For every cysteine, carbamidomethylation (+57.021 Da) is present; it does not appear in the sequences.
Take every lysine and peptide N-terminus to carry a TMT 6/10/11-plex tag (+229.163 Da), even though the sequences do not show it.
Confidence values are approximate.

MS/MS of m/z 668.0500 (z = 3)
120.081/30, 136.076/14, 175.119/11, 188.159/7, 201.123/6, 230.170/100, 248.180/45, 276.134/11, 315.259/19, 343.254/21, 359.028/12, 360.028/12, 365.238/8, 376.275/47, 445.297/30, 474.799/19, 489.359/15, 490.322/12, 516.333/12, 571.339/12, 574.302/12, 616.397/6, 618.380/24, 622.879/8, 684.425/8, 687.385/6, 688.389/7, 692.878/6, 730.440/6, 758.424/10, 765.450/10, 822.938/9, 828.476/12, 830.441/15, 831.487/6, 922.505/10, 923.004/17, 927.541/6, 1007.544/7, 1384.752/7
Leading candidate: IFQFQNFTNTRK (0.99)
Elemental formula: C87[13C]8H146N22[15N]2O23
Explained intensity: 50%
Bonds covered: 6 of 11
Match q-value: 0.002
Protein: Pre-rRNA-processing protein TSR1 homolog (TSR1, Q2NL82)
Protein's organism: Homo sapiens
Residues the ladder does not order: Q5-N6, F7-R11
Peaks accounted for:
230.170	whole tag
376.275	y1
120.081	F immonium
618.380	b3
343.254	b1
315.259	a1
830.441	y11 2+
490.322	b2
765.450	b4
1007.544	b6
1384.752	y9
730.440	y4-NH3
831.487	y5-NH3
616.397	y3-NH3
692.878	y9 2+

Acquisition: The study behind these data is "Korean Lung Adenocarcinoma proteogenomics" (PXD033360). Material from Homo sapiens was analysed. Sample details: material: lung tissue; clinical group: never-smoker lung adenocarcinoma without EGFR or ALK alteration; extract: tryptic peptides, high-pH reversed-phase fraction, global proteome; fraction: 7. Proteolysis: trypsin. Instrument and fragmentation method: Q Exactive, HCD.